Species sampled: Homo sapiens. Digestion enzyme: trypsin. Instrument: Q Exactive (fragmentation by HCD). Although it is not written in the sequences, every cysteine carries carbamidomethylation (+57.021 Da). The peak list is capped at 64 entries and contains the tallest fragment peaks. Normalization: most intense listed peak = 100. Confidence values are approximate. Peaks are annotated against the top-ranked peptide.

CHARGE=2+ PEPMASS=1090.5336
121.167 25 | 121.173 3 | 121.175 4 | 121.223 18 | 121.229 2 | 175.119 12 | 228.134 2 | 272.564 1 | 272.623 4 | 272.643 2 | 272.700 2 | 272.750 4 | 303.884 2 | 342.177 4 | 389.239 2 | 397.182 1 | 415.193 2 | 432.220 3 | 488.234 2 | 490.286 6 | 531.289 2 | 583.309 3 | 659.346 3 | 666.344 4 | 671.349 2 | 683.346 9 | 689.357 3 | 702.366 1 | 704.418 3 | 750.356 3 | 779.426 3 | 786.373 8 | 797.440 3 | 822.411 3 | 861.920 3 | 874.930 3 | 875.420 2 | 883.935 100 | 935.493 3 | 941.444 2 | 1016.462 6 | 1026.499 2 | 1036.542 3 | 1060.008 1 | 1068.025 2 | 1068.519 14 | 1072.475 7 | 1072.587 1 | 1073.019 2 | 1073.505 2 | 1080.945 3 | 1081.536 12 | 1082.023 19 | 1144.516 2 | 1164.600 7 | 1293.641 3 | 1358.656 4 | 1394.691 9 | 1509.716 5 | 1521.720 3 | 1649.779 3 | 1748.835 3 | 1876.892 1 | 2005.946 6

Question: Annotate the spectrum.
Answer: 175.12 y1 | 432.22 y3 | 531.29 y4 | 659.35 y5 | 822.41 y6 | 935.49 y7 | 1036.54 y8 | 1164.60 y9 | 1293.64 y10 | 1394.69 y11 | 1509.72 y12 | 883.94 y14^2 | 941.44 y15^2 | 1026.50 y17^2 | 228.13 b3 | 671.35 b7 | 786.37 b8 | 1016.46 b10 | 1144.52 b11 | 1358.66 b13 | 1521.72 b14 | 1649.78 b15 | 1748.84 b16 | 874.93 b16^2 | 1876.89 b17 | 2005.95 b18 | 415.19 y3-NH3 | 875.42 y14-NH3^2 | 1081.54 precursor-H2O^2 | 1082.02 precursor-NH3^2

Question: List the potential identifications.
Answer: GAVADTRDTEQTLYQVQER - 99%